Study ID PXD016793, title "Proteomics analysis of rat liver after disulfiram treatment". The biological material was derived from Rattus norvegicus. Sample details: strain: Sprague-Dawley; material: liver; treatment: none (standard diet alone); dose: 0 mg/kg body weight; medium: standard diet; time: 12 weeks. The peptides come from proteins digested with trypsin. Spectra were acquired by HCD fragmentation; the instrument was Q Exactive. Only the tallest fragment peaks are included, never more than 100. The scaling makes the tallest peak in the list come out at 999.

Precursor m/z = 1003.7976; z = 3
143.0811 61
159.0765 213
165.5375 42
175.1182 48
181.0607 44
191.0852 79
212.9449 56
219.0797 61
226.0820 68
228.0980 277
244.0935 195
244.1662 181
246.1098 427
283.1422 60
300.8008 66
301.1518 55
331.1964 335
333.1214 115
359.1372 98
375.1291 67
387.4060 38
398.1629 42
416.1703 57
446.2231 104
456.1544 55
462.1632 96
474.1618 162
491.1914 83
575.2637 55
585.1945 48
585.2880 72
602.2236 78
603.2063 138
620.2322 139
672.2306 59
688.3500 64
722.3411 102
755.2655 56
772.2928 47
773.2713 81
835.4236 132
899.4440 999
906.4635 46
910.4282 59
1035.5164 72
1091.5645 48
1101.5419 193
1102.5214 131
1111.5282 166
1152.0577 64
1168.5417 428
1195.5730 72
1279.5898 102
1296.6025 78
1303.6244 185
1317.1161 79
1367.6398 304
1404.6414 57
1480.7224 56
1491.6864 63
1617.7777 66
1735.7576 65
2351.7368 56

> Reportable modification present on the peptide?
The answer is no.

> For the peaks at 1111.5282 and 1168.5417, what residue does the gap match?
The residue mass of glycine (G) is 57.0215, which matches the gap of 57.0135.

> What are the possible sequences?
#1 SASMNESTPTGITDHIAQGPDPNLEDSPK | high

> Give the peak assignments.
159.0765 b2; 191.0852 internal SM-CO; 219.0797 internal SM; 226.0820 internal NE-H2O; 228.0980 b3-H2O; 244.0935 internal NE; 244.1662 y2; 246.1098 b3; 331.1964 y3; 333.1214 internal SMN; 359.1372 b4-H2O; 375.1291 internal MNE; 398.1629 internal QGPD; 446.2231 y4; 462.1632 internal SMNE; 474.1618 b5-NH3; 491.1914 b5; 575.2637 y5; 585.2880 internal PTGITD; 602.2236 b6-H2O; 603.2063 b6-NH3; 620.2322 b6; 688.3500 y6; 899.4440 y8; 1101.5419 y21²⁺; 1111.5282 y10; 1152.0577 y22²⁺; 1168.5417 y11; 1195.5730 y23²⁺; 1296.6025 y12; 1317.1161 y25²⁺; 1367.6398 y13; 1480.7224 y14; 1617.7777 y15

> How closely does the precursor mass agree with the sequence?
The error is +1.3 ppm relative to the theoretical m/z of 1003.7963.

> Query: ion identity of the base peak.
m/z 899.4440 = y8; the last 8 residues (PNLEDSPK), charge 1+.